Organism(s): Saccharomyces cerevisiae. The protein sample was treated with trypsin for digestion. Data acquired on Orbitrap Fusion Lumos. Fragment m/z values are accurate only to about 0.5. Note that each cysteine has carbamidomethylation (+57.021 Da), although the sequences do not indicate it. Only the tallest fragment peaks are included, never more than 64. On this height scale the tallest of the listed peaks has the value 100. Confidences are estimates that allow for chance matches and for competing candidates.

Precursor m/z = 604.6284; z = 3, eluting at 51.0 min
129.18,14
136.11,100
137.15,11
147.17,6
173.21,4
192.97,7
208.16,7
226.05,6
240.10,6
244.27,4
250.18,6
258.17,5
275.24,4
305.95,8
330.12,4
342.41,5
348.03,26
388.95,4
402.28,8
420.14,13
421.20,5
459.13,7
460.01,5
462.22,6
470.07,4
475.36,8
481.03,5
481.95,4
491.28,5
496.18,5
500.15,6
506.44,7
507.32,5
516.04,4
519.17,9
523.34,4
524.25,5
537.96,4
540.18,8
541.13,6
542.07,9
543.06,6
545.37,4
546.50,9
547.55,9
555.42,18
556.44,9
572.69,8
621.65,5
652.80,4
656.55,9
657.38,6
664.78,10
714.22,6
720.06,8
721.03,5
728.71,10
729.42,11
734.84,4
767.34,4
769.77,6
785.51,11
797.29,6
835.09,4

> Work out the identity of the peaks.
129.18 [y1-H2O], 147.17 [y1], 240.10 [b3-H2O], 275.24 [y2], 475.36 [y4], 491.28 [b10-H3PO4²⁺], 519.17 [y13³⁺], 540.18 [b10²⁺], 656.55 [y11²⁺], 664.78 [y12-H3PO4²⁺], 785.51 [y14-H3PO4²⁺], 797.29 [b8-H3PO4]

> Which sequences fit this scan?
GSLQDRAS[Phospho]PSEETVKK
Reliability: 85%
Also possible: GSLQDRASPS[Phospho]EETVKK (prob. 5%)
Localization is not certain.

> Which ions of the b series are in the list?
b10.

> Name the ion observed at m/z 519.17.
mz=519.17; ion=y13³⁺; description=the last 13 residues (QDRASPSEETVKK), charge 3+

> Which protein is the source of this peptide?
Zinc finger transcription factor YRM1 (YRM1, Q12340), residues 5 to 20.